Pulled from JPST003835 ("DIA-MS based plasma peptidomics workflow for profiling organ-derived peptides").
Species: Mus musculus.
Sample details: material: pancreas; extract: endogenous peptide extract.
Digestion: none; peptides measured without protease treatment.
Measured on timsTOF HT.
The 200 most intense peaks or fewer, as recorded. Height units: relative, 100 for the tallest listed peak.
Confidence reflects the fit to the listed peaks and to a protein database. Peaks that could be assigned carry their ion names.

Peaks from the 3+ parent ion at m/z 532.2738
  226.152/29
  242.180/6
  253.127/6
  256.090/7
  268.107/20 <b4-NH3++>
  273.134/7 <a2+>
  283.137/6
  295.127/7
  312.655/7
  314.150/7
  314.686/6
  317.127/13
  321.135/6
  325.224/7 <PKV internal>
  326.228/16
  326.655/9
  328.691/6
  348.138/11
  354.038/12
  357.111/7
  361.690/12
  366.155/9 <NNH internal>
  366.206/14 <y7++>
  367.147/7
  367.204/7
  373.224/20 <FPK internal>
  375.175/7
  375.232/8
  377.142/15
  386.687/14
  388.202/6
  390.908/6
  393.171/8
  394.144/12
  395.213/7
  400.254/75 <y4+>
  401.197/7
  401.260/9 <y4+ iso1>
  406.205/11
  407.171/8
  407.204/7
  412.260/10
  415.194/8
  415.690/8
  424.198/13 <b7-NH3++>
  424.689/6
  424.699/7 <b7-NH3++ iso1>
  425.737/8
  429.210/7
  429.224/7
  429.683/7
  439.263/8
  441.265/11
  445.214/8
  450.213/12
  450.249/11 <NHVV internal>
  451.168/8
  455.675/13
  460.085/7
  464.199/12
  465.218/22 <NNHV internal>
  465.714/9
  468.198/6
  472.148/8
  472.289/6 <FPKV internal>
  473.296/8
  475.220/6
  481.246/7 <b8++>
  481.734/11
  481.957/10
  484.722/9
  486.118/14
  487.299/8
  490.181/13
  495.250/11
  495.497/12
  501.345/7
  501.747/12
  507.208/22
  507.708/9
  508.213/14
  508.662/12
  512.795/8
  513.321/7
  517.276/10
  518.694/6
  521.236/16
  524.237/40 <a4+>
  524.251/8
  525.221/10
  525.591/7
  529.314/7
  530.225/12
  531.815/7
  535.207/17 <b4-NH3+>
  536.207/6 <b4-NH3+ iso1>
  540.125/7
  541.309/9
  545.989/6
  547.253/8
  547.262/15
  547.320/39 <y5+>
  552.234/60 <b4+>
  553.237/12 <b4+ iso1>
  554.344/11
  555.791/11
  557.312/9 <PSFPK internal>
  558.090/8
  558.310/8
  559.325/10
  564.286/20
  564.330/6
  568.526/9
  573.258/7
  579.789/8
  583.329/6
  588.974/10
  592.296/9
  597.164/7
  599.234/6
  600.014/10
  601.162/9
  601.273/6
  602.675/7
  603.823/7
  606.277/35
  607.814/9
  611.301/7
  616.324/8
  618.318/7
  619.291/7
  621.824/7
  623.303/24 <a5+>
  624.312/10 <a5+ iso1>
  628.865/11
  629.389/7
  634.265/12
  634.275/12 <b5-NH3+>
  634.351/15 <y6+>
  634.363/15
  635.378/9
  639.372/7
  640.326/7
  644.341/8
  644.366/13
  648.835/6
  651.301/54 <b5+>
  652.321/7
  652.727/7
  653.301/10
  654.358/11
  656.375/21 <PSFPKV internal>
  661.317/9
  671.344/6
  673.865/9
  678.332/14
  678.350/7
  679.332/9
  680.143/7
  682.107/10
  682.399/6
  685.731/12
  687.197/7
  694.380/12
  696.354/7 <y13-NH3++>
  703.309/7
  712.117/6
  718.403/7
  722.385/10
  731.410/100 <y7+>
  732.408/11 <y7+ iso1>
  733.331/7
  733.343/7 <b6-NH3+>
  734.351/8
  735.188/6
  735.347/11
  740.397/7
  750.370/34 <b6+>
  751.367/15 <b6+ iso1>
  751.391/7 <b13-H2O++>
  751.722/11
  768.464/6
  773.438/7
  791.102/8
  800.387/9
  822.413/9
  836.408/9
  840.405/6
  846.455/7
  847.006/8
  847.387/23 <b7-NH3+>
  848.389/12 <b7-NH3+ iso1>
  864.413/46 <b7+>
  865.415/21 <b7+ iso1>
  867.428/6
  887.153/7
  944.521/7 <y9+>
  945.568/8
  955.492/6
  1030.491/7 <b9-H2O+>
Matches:
1) WNNHVVNPSFPKVG - 0.99
Modified residues: none
Monoisotopic mass: 1593.8052 Da
Precursor mass error: -3.5 ppm
Protein match: Inactive pancreatic lipase-related protein 1 (Pnliprp1, Q5BKQ4)
Order not fixed by the main ion series: W1-H4, P11-G14